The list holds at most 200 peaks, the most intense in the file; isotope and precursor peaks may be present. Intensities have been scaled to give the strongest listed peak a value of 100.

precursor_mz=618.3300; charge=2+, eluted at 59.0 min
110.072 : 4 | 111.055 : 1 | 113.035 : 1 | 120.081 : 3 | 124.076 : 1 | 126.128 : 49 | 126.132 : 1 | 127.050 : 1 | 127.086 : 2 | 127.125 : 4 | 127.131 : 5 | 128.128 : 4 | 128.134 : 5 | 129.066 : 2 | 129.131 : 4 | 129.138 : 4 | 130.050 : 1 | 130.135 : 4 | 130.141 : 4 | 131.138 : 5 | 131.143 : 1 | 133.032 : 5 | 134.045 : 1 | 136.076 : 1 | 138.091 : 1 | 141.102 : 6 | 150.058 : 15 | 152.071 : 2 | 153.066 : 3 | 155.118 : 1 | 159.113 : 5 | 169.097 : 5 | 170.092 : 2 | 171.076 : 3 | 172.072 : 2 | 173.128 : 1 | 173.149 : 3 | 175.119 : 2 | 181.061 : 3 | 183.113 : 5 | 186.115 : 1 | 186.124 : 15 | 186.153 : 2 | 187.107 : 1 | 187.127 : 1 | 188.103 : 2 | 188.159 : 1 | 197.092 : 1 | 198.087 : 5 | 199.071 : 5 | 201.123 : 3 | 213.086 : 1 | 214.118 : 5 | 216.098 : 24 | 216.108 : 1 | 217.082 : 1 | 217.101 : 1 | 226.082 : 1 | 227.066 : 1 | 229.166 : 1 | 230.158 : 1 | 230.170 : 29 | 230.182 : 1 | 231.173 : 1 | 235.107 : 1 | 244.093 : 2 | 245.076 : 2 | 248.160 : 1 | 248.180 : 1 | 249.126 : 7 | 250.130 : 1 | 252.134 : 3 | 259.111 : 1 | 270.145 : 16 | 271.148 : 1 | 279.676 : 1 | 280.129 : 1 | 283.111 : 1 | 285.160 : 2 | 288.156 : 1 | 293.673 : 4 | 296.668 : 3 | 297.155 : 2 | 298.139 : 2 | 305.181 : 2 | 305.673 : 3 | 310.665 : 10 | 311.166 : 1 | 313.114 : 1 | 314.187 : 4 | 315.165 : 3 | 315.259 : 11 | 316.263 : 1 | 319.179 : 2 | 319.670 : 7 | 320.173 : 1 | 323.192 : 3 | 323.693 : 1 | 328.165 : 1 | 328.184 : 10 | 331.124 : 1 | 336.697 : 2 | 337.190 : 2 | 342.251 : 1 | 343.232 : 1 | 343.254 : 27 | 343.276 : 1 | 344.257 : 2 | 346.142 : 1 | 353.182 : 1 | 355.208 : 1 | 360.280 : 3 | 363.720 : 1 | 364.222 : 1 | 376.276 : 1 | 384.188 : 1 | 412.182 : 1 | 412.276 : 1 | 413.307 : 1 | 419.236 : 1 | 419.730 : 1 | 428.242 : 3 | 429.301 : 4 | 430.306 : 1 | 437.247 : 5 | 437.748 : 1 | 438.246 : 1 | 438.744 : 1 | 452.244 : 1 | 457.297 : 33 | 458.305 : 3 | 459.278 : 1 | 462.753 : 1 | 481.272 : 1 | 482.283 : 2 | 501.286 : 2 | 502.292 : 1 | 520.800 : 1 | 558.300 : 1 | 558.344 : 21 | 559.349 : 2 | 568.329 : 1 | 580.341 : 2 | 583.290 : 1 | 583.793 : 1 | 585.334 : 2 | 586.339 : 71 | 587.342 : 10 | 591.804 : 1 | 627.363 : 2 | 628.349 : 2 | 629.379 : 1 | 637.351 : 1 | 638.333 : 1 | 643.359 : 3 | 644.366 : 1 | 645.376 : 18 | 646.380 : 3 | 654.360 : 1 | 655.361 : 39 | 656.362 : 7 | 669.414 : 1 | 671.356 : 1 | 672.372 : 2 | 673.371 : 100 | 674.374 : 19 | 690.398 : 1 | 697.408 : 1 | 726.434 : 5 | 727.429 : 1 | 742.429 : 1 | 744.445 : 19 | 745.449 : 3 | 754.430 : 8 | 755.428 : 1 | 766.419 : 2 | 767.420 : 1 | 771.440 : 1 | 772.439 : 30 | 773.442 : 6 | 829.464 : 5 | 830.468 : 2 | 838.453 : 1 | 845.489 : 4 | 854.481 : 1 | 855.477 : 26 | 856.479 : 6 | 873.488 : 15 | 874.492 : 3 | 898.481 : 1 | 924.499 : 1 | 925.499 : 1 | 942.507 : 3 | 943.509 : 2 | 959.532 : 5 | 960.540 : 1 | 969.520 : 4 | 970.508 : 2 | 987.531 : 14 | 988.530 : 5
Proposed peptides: {"[TMT6plex]-LNESVTNVM": "high, 99%"}
Modified residues: a TMT 6/10/11-plex tag on the N-terminus; Elemental formula: C49[13C]4H91N12[15N]O18S; Precursor error: +2.0 ppm; Matched intensity: 78%; Backbone bonds with an ion: 8 of 8; Order not fixed by the main ion series: none
Annotation:
126.128,tag reporter
126.132,tag reporter
127.125,tag reporter
127.131,tag reporter
128.128,tag reporter
128.134,tag reporter
129.131,tag reporter
129.138,tag reporter
130.135,tag reporter
130.141,tag reporter
131.138,tag reporter
131.143,tag reporter
150.058,y1
159.113,internal SV-CO
169.097,internal SV-H2O
173.128,internal VT-CO
183.113,internal VT-H2O
186.124,internal NV-CO
187.107,internal SV
187.127,internal NV-CO+i
188.103,internal TN-CO
198.087,internal TN-H2O
199.071,internal ES-H2O
201.123,internal VT
214.118,internal NV
216.098,internal TN
217.082,internal ES
217.101,internal TN+i
226.082,internal NE-H2O
230.170,whole tag
231.173,whole tag+i
244.093,internal NE
249.126,y2
250.130,y2+i
270.145,internal SVT-H2O
271.148,internal SVT-H2O+i
288.156,internal SVT
297.155,internal VTN-H2O
313.114,internal NES-H2O
315.165,internal VTN
315.259,a1
316.263,a1+i
331.124,internal NES
343.254,b1
344.257,b1+i
346.142,y3-NH3
429.301,a2
430.306,a2+i
457.297,b2
558.344,a3
559.349,a3+i
568.329,b3-H2O
586.339,b3
587.342,b3+i
645.376,a4
646.380,a4+i
655.361,b4-H2O
656.362,b4-H2O+i
673.371,b4
674.374,b4+i
744.445,a5
745.449,a5+i
754.430,b5-H2O
755.428,b5-H2O+i
772.439,b5
773.442,b5+i
845.489,a6
855.477,b6-H2O
856.479,b6-H2O+i
873.488,b6
874.492,b6+i
959.532,a7
960.540,a7+i
969.520,b7-H2O
970.508,b7-NH3
987.531,b7
988.530,b7+i

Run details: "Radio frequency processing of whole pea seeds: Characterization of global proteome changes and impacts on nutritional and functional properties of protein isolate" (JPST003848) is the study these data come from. The biological source of the sample is Lathyrus oleraceus subsp. oleraceus. Experimental condition: material: seed protein isolate. enzyme=trypsin. Precursors were fragmented using HCD; instrument: Q Exactive.